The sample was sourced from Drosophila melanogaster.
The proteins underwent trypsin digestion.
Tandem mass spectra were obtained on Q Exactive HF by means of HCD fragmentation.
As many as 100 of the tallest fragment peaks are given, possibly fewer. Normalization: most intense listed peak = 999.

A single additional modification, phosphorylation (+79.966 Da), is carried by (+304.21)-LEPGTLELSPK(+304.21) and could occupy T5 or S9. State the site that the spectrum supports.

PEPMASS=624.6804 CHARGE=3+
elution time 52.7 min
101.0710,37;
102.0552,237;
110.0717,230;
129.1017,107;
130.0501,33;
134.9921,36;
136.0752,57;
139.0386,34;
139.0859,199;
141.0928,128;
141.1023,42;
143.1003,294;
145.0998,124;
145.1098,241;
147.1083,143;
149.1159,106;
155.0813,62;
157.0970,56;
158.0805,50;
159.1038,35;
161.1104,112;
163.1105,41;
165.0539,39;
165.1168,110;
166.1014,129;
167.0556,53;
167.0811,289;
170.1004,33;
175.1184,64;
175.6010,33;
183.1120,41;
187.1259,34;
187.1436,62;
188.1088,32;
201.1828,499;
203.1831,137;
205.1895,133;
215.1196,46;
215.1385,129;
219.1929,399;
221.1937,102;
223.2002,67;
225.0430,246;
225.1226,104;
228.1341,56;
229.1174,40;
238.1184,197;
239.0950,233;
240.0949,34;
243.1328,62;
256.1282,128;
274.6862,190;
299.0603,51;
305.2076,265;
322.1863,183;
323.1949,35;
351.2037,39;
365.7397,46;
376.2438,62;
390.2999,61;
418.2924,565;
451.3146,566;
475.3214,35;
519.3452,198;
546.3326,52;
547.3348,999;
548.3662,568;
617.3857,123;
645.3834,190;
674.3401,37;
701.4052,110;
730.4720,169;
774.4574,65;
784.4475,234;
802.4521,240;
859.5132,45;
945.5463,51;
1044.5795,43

It is S9, and not T5, that fits b5 at 802.4521 and b7 at 1044.5795. The modified residue is S9: (+304.21)-LEPGTLELS(+79.97)PK(+304.21).

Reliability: 99%
Peak assignments:
b2: 547.3348
y2: 548.3662
y1: 451.3146
b1: 418.2924
tag ion: 305.2076
b5: 802.4521
immonium E: 102.0552
b5-H2O: 784.4475
int(PGT-H2O): 238.1184
y2^2: 274.6862
y4-H3PO4: 730.4720
int(PGT): 256.1282
y3-H3PO4: 617.3857
b4: 701.4052
a5: 774.4574
a1: 390.2999
y4-H3PO4^2: 365.7397
y5-H3PO4: 859.5132
b7: 1044.5795